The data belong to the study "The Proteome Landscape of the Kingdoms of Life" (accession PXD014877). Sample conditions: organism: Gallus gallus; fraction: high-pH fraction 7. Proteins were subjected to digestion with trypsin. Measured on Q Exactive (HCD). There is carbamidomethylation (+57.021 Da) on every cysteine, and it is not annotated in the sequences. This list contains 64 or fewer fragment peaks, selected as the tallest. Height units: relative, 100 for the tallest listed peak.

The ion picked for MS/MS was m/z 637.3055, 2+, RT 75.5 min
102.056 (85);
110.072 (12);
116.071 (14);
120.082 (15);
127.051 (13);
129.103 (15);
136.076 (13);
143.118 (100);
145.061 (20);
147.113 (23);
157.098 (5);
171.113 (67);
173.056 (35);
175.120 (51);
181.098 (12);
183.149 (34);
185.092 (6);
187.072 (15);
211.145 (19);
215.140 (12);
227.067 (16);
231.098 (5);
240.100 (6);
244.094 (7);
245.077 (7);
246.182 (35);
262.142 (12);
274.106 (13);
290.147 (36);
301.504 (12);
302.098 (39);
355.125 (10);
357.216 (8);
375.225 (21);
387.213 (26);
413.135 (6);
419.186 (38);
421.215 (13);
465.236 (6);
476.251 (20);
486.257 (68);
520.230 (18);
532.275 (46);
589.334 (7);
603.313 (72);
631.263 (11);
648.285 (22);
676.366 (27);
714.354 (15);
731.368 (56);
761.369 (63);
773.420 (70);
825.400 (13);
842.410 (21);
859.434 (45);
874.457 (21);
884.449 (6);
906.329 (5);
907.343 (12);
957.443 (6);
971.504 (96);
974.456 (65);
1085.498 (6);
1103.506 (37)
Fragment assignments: 102.056: Imm-E | 143.118: a2+ | 171.113: b2+ | 175.120: y1+ | 290.147: y2+ | 419.186: y3+ | 421.215: y7-H2O++ | 532.275: y4+ | 603.313: y5+ | 714.354: y6-NH3+ | 731.368: y6+ | 842.410: y7-NH3+ | 859.434: y7+ | 957.443: y8-NH3+ | 974.456: y8+ | 1085.498: y9-H2O+ | 1103.506: y9+
Proposed peptide: GLEDQQALEDR
Match confidence: 0.99
Mods: none
Elemental formula: C51H84N16O22
Calculated monoisotopic mass: 1272.5946 Da
Share of listed intensity explained: 44%
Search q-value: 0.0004
Neutral mass: 1272.596 Da
Residues whose order the peaks leave open: G1-L2